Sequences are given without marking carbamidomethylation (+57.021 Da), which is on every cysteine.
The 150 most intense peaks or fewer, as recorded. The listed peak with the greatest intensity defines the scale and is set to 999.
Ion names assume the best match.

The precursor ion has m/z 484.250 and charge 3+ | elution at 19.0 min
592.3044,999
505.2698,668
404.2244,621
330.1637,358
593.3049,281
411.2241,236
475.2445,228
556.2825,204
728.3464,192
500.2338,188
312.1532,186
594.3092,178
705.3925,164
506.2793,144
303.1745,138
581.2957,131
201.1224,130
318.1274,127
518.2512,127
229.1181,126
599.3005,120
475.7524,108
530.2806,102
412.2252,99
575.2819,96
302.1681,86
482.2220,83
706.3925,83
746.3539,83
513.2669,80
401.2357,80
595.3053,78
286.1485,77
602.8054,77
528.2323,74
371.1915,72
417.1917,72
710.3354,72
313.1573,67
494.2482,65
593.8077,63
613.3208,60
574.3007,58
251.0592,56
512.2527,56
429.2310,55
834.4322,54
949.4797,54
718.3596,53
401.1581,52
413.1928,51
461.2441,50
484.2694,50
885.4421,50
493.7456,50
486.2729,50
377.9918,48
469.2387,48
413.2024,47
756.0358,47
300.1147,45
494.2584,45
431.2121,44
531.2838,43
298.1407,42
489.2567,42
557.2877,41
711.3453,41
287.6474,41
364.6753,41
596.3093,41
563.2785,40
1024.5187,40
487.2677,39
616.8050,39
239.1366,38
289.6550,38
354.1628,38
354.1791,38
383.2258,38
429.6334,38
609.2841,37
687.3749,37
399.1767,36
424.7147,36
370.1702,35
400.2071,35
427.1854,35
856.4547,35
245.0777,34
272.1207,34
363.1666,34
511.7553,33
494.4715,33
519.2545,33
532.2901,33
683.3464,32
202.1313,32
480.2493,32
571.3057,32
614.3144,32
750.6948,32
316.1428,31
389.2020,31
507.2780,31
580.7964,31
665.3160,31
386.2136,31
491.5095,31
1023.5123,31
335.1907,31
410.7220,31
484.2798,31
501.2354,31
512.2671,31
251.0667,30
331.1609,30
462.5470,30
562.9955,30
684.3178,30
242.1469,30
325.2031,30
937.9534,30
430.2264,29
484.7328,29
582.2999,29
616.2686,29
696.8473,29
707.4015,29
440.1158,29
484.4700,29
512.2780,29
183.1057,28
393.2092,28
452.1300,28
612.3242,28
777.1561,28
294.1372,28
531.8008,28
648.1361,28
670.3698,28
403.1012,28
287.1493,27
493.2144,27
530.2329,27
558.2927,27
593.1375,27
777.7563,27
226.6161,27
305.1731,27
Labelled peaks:
- 201.12: a2
- 229.12: b2
- 286.15: y2-NH3
- 287.15: y2-NH3 iso1
- 287.65: y5-H2O(2+)
- 302.17: a3
- 303.17: y2
- 312.15: b3-H2O
- 313.16: b3-H2O iso1
- 318.13: internal TSE
- 330.16: b3
- 331.16: internal TTQ
- 386.21: y3-H2O
- 389.20: internal TVTS
- 401.24: a4
- 404.22: y3
- 411.22: b4-H2O
- 412.23: b4-H2O iso1
- 429.23: b4
- 431.21: internal TSEL
- 461.24: y8(2+)
- 487.27: y4-H2O
- 505.27: y4
- 511.76: y9(2+)
- 512.27: b5-H2O
- 530.28: b5
- 531.28: b5 iso1
- 574.30: y5-H2O
- 575.28: y5-NH3
- 592.30: y5
- 593.30: y5 iso1
- 594.31: y5 iso2
- 599.30: b6-H2O
- 602.81: y11-H2O(2+)
- 687.37: y6-H2O
- 705.39: y6
- 706.39: y6 iso1
- 707.40: y6 iso2
- 718.36: a7
- 728.35: b7-H2O
- 746.35: b7
- 834.43: y7
Sequence: DITVTSELSTTQR
ID confidence: 99%
Mods: none; Chemical formula: C59H103N17O25; Share of listed intensity explained: 54%; Bond coverage: 10 of 12; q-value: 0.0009; Protein: photosystem I (psaB, D9IXI4); Precursor neutral mass: 1449.728 Da

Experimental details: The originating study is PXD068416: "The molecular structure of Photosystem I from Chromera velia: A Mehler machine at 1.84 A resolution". The sample analysed here came from Chromera velia. Conditions of this sample: extract: in-gel tryptic digest. enzyme=trypsin. Acquired on timsTOF SCP.